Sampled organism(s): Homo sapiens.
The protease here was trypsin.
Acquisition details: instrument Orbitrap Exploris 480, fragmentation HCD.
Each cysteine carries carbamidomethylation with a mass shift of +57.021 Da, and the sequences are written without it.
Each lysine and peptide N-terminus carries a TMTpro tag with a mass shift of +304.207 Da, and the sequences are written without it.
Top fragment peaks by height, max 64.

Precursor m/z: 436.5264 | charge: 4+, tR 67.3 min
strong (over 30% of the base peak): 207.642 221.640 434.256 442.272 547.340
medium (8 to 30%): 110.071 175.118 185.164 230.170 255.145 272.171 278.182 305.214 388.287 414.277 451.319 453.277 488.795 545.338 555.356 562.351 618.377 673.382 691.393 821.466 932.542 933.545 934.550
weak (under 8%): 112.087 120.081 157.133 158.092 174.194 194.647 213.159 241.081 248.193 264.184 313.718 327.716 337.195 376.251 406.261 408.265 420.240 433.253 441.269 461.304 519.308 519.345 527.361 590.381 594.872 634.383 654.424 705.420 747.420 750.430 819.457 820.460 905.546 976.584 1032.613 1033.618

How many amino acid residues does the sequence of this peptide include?
Length: 11 residues.

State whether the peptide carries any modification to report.
No, none.

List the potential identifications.
HLVLAGGSKPR
Confidence in the match: very strong

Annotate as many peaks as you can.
[(110.071, "imm. H"), (112.087, "imm. R-NH3"), (158.092, "y1-NH3"), (175.118, "y1"), (185.164, "internal-LV-CO"), (213.159, "internal-LV"), (221.640, "b1++"), (255.145, "y2-NH3"), (272.171, "y2"), (278.182, "b2++"), (305.214, "cleaved tag"), (327.716, "b3++"), (414.277, "a1"), (442.272, "b1"), (453.277, "y6++"), (488.795, "y7++"), (527.361, "a2"), (545.338, "y8++"), (555.356, "b2"), (594.872, "y9++"), (634.383, "internal-GGSK"), (654.424, "b3"), (905.546, "y6"), (976.584, "y7")]

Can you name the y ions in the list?
y1, y2, y6, y7, y8 and y9.

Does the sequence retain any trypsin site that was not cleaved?
Count: 0.

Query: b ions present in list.
b1, b2 and b3.